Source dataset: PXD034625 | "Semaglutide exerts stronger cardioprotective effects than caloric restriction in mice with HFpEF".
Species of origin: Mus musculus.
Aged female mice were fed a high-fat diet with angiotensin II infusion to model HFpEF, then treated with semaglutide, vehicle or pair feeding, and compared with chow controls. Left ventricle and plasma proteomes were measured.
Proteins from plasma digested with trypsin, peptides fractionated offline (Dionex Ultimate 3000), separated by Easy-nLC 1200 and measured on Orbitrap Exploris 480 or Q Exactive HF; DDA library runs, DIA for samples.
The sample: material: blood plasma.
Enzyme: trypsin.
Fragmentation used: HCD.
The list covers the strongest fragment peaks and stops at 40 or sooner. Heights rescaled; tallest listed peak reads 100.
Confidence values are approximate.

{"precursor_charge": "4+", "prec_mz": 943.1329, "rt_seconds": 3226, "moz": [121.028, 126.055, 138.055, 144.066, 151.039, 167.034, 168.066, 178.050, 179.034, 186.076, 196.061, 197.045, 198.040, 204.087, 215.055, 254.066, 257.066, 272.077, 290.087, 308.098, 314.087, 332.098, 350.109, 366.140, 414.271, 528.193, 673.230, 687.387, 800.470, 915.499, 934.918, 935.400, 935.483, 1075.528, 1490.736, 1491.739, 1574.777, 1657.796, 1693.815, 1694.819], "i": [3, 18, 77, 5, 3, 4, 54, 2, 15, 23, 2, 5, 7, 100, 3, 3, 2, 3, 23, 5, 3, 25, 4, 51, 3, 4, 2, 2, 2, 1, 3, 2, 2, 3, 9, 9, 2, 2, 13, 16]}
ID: N(HexNAc5Hex4NeuGc2)STLC(cam)DLC(cam)IGPLK as its M+1 isotope (confidence 90%)
Molecular formula: C148H246N24O84S2 | Theoretical neutral mass: 3767.5157 Da | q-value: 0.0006 | Residues the ladder does not order: N1-L4, C8-I9, G10-K13
Annotated peaks: 138.055 (oxonium HexNAc fragment), 144.066 (oxonium HexNAc fragment), 168.066 (oxonium HexNAc-2H2O), 186.076 (oxonium HexNAc-H2O), 204.087 (oxonium HexNAc), 290.087 (oxonium NeuGc-H2O), 308.098 (oxonium NeuGc), 366.140 (oxonium HexHexNAc), 414.271 (y4), 528.193 (oxonium Hex2HexNAc), 687.387 (y6), 800.470 (y7), 915.499 (y8), 1075.528 (y9), 1490.736 (Y0), 1491.739 (Y0 13C), 1693.815 (Y1), 1694.819 (Y1 13C)